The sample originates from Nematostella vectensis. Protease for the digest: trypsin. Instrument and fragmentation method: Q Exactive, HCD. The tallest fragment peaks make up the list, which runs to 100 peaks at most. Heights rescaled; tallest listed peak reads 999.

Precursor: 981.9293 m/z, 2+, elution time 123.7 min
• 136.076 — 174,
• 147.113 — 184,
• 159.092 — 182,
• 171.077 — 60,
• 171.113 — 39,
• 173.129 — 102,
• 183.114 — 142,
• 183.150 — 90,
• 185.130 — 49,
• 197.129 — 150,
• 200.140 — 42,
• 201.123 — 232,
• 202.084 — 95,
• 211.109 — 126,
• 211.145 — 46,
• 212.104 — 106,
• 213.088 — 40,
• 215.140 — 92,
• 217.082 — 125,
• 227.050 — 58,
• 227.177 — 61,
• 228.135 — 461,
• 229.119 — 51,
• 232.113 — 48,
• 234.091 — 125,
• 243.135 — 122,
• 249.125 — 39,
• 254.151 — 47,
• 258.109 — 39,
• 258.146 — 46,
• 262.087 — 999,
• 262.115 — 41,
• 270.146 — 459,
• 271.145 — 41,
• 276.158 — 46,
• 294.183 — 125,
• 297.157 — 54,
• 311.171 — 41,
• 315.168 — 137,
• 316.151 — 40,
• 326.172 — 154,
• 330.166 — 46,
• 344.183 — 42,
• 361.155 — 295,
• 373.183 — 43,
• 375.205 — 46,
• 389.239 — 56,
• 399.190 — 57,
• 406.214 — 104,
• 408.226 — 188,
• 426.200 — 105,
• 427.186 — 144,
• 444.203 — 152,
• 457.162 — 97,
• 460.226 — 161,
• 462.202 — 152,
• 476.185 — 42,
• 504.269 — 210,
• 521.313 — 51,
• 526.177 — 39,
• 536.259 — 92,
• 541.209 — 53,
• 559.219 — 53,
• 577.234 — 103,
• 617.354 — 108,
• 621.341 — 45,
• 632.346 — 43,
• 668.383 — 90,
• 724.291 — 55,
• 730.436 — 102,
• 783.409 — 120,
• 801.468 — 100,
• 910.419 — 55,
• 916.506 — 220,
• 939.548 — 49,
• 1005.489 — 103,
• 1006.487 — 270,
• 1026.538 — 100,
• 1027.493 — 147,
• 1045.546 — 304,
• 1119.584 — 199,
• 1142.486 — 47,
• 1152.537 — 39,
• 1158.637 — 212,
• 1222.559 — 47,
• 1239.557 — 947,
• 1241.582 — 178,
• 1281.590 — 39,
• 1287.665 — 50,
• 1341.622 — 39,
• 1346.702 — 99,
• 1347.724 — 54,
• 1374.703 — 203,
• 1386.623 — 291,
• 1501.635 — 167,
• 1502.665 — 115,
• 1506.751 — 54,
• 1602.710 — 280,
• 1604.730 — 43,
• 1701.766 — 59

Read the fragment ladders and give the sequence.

Converting the precursor at m/z 981.9293 (2+) to neutral mass gives 1961.844 Da.

y ions, from the C-terminus, starting at water plus a proton (19.018):
y1 147.113: +128.095 = K
y2 294.183: +147.070 = F
y3 408.226: +114.043 = N
y4 521.313: +113.087 = L/I
y5 668.383: +147.070 = F
y6 783.409: +115.026 = D
y8 1027.493: +244.084 = a gap that could be D + E, or M(+15.99) + P
y10 1239.557: +212.064 = a gap that could be D + P
y11 1386.623: +147.066 = F
y12 1501.635: +115.012 = D
y14 1701.766: +200.131 = a gap that could be L/I + S, or T + V
From the end of the y ladder to the whole peptide (MH+): 261.09 = a gap that could be C(+57.02) + T, or M(+15.99) + N

The b-ion series, read from the N-terminus, with a start of 1.007 (one proton):
b2 262.087: +261.080 = a gap that could be C(+57.02) + T, or M(+15.99) + N
b3 361.155: +99.068 = V
b4 462.202: +101.047 = T
b5 577.234: +115.032 = D
b6 724.291: +147.057 = F

Reading, N- to C-terminus: [261.080 Da]VTDF[212.064 Da][244.084 Da]DFLNFK (unresolved stretches are given as masses). L stands for leucine or isoleucine, which have the same mass.

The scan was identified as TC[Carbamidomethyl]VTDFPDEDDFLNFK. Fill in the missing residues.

Gap 261.080 -> TC[Carbamidomethyl] (261.078)
Gap 212.064 -> PD (212.080)
Gap 244.084 -> ED (244.070)
Calculated mass 1961.835 Da; observed 1961.844 Da.

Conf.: firm, 99%
Assigned peaks: {"y1": 147.113, "y2": 294.183, "y3": 408.226, "y4": 521.313, "y5": 668.383, "y6": 783.409, "y8": 1027.493, "y9": 1142.486, "y10": 1239.557, "y11": 1386.623, "y12": 1501.635, "y13": 1602.710, "y14": 1701.766, "b2": 262.087, "b3": 361.155, "b4": 462.202, "b5": 577.234, "b6": 724.291, "b5-H2O": 559.219, "a2": 234.091, "int VTD": 316.151, "int FLN": 375.205, "int PDED": 457.162, "int C[Carbamidomethyl]VTD": 476.185}